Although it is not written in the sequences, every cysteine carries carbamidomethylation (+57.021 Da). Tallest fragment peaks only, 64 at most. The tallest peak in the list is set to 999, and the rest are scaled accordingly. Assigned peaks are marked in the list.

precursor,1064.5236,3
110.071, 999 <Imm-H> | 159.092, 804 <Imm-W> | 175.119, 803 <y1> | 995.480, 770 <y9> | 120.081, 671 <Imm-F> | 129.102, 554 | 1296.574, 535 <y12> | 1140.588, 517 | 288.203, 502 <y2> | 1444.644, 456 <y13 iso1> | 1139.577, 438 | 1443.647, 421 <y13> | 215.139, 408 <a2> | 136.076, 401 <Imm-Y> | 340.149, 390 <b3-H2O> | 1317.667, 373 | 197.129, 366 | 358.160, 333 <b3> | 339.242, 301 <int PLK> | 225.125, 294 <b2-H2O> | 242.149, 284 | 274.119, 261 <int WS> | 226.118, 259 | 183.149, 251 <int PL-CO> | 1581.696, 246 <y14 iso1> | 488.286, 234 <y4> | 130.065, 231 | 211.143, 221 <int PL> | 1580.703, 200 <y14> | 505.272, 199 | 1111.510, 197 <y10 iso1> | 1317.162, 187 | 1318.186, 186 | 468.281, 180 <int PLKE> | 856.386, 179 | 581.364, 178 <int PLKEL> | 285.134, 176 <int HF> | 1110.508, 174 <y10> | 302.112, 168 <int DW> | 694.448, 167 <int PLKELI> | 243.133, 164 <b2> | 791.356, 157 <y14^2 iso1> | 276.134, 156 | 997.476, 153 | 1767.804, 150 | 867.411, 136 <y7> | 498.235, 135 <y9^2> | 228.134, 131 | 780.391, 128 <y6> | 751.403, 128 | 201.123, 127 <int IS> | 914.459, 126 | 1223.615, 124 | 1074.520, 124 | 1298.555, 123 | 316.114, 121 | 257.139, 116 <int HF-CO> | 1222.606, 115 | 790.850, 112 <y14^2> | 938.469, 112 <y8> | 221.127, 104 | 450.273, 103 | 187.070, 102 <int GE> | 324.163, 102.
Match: ELDWSTPLKELISVHFGEDGASYEAEIR
P(correct): 0.90
Modifications: none
Molecular formula: C143H215N35O48
Monoisotopic mass: 3190.5459 Da
Intensity explained: 68%
Cleavages seen: 13 of 27
Precursor neutral mass: 3190.549 Da

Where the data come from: Conditions of this sample: run type: standard. Fragmentation used: HCD. Sample: chemically synthesised peptides.